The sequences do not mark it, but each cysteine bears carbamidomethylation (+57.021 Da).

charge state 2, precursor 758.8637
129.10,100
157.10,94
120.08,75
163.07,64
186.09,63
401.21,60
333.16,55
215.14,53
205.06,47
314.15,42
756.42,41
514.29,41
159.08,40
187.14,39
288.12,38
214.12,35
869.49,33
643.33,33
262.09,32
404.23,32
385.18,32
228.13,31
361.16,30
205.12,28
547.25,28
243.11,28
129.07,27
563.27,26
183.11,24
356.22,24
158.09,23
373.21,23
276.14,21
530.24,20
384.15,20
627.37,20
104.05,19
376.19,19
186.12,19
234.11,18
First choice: GVAGFMIDFLM(+15.99)GGVS (very low, 35%)
Neutral mass: 1515.713 Da
Peak labels:
129.10,100 <a2>
157.10,94 <b2>
120.08,75 <imm. F>
163.07,64 <?>
186.09,63 <?>
401.21,60 <?>
333.16,55 <?>
215.14,53 <?>
205.06,47 <?>
314.15,42 <?>
756.42,41 <?>
514.29,41 <?>
159.08,40 <?>
187.14,39 <?>
288.12,38 <?>
214.12,35 <int. GGV>
869.49,33 <?>
643.33,33 <?>
262.09,32 <int. M(+15.99)GG>
404.23,32 <?>
385.18,32 <?>
228.13,31 <b3>
361.16,30 <int. M(+15.99)GGV>
205.12,28 <y2>
547.25,28 <?>
243.11,28 <?>
129.07,27 <?>
563.27,26 <b6>
183.11,24 <?>
356.22,24 <?>
158.09,23 <?>
373.21,23 <?>
276.14,21 <int. AGF>
530.24,20 <?>
384.15,20 <?>
627.37,20 <?>
104.05,19 <imm. M>
376.19,19 <int. IDF>
186.12,19 <?>
234.11,18 <?>

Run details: The analysed material came from Marchantia polymorpha. The sample was digested using trypsin. Setup: Q Exactive, HCD.